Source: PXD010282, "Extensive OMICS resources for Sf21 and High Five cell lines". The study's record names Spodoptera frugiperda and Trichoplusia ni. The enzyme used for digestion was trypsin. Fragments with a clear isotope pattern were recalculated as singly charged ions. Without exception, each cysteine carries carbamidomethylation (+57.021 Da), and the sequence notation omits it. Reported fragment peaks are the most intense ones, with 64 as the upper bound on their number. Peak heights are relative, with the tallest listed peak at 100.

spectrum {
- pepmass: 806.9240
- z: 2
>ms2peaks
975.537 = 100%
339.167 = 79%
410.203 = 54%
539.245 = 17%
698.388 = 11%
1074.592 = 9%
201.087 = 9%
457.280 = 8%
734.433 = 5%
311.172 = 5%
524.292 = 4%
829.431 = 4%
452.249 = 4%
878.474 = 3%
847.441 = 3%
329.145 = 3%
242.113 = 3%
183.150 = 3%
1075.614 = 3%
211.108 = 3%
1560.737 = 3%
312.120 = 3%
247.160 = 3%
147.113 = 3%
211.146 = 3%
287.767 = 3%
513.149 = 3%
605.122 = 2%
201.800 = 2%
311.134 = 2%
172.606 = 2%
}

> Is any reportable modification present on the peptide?
Yes: cyclisation to pyroglutamate on the N-terminus.

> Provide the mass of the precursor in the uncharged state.
That works out to 1611.833 Da: (m/z − 1.00728) × 2.

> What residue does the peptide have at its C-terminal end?
It is lysine (K).

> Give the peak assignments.
m/z 147.113: y1
m/z 183.150: PI-CO internal
m/z 201.087: AE internal
m/z 211.108: b2
m/z 211.146: PI internal
m/z 242.113: PGS internal
m/z 311.134: QAE-H2O internal
m/z 311.172: a3
m/z 329.145: QAE internal
m/z 339.167: b3
m/z 410.203: b4
m/z 452.249: PGSPI internal
m/z 457.280: PIFV internal
m/z 524.292: y4
m/z 539.245: b5
m/z 734.433: y6
m/z 878.474: y8
m/z 975.537: y9
m/z 1074.592: y10

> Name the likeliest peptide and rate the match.
[Gln->pyro-Glu]-QVQAEVPGSPIFVMK, very high, 99%

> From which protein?
Acetyl-CoA carboxylase isoform X1 (LOC118280471, A0A9R0E1S2, Spodoptera frugiperda), residues 364 to 378 (other genes whose proteins hold it: 4).

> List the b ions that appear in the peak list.
b2, b3, b4 and b5.